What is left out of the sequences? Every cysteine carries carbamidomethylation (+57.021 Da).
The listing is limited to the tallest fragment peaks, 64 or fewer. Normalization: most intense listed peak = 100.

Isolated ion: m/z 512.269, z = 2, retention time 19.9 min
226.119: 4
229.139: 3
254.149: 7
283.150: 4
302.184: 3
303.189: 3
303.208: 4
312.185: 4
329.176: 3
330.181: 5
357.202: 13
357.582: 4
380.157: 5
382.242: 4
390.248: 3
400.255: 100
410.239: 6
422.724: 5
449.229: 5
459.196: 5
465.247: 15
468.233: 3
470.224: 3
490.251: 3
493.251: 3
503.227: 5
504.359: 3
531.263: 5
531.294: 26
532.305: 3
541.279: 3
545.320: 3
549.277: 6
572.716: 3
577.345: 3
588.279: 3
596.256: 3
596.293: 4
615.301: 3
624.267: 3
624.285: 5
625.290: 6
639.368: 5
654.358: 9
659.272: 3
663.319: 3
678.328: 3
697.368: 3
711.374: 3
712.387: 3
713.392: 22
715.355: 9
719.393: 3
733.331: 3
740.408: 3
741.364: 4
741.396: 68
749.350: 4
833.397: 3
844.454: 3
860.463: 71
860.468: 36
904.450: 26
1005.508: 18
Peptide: YFS[Dehydrated]LMPGVK 0.85
Mods: dehydration on S3
Molecular formula: C50H74N10O11S
Protein: Multifunctional fusion protein (msrB, B2UQK3)
Protein's organism: Akkermansia muciniphila
Precursor neutral mass: 1022.523 Da
Matched peaks: int(PGV) 254.149 | y3+ 303.208 | int(FS[Dehydrated]L) 330.181 | y7++ 357.202 | b3+ 380.157 | y4-H2O+ 382.242 | y4+ 400.255 | a4+ 465.247 | b4+ 493.251 | y5+ 531.294 | a5+ 596.293 | b5+ 624.285 | y7+ 713.392 | y8+ 860.468

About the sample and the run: Species sampled: Akkermansia muciniphila ATCC BAA-835. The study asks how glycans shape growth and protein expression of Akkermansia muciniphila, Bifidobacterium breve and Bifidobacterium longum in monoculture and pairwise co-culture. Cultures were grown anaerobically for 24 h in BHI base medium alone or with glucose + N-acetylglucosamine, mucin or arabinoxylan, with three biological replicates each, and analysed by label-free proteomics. Recorded for this sample: strain: ATCC BAA-835; treatment: monoculture; medium: BHI base medium; material: cell pellet; time: 24 h. Digestion: trypsin. Analysis was carried out on timsTOF Pro.